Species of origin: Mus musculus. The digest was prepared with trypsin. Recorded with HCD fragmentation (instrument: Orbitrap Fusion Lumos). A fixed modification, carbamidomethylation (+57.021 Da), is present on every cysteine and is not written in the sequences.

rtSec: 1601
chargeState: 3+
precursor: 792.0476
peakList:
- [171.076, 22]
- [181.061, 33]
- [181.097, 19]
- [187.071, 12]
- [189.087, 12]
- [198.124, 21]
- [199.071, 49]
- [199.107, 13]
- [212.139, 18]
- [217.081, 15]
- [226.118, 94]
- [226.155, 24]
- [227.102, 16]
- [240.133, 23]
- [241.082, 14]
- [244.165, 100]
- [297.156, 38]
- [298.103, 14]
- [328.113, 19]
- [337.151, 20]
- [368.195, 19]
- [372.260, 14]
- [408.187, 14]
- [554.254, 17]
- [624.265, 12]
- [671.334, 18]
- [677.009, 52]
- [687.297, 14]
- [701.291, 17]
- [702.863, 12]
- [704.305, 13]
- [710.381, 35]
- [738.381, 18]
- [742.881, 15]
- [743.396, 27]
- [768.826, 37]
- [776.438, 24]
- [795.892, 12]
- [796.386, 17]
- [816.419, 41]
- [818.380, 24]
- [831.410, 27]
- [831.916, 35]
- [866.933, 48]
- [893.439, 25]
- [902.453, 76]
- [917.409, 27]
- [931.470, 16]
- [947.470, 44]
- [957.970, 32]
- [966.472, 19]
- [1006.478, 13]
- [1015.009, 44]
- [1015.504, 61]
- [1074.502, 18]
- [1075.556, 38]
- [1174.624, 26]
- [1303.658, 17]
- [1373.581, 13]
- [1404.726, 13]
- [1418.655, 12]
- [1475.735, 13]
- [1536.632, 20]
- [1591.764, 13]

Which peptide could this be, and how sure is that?
ESEPQAAADATEVKESTEEKPK
Certainty: secure

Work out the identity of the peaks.
int(AD) at 187.071 | a2 at 189.087 | int(PQ-CO) at 198.124 | b2-H2O at 199.071 | int(EP-CO) at 199.107 | b2 at 217.081 | int(PQ) at 226.118 | y2-H2O at 226.155 | int(EP) at 227.102 | y2 at 244.165 | int(PQA) at 297.156 | b3-H2O at 328.113 | int(PQAA) at 368.195 | y3 at 372.260 | int(PQAAAD) at 554.254 | b6-H2O at 624.265 | y19^3 at 677.009 | y12^2 at 702.863 | y13^2 at 738.381 | y14^2 at 795.892 | y15^2 at 831.410 | y15^2+i at 831.916 | y16^2 at 866.933 | y17-H2O^2 at 893.439 | y17^2 at 902.453 | y8 at 947.470 | y18-NH3^2 at 957.970 | y18^2 at 966.472 | y19-NH3^2 at 1006.478 | y19^2 at 1015.009 | y19^2+i at 1015.504 | y9 at 1075.556 | y10 at 1174.624 | y11 at 1303.658 | y12 at 1404.726 | y13 at 1475.735